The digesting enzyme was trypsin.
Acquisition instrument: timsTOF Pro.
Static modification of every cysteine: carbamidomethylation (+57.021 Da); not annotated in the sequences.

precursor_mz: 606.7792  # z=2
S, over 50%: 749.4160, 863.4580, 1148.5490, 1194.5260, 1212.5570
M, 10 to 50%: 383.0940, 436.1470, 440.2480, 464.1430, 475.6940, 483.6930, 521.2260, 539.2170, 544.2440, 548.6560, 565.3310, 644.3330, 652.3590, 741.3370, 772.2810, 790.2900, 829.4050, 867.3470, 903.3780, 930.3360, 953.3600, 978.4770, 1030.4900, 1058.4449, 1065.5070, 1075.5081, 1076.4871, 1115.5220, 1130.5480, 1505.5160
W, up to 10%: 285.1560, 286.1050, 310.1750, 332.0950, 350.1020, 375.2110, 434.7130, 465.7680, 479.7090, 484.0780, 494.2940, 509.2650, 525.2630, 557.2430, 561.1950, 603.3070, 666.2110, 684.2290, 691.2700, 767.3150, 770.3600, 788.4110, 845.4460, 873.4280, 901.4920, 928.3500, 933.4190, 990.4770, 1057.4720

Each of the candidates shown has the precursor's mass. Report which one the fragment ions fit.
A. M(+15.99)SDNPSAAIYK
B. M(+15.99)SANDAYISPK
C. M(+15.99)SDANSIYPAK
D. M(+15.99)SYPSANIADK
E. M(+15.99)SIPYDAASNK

A, namely M(+15.99)SDNPSAAIYK. Matched b and y fragment ions: 14 for A, 2 for B, 4 for C, 3 for D and 2 for E.

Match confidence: high, 99%
Annotation: 310.18 y2; 332.10 b3-18; 350.10 b3; 375.21 y7^2+; 436.15 a4; 440.25 internal PSAAI; 464.14 b4; 494.29 y4; 561.20 b5; 565.33 y5; 603.31 internal PSAAIY; 652.36 y6; 749.42 y7; 772.28 b8-18; 790.29 b8; 845.45 y8-18; 863.46 y8; 903.38 b9; 978.48 y9; 1065.51 y10; 1212.56 precursor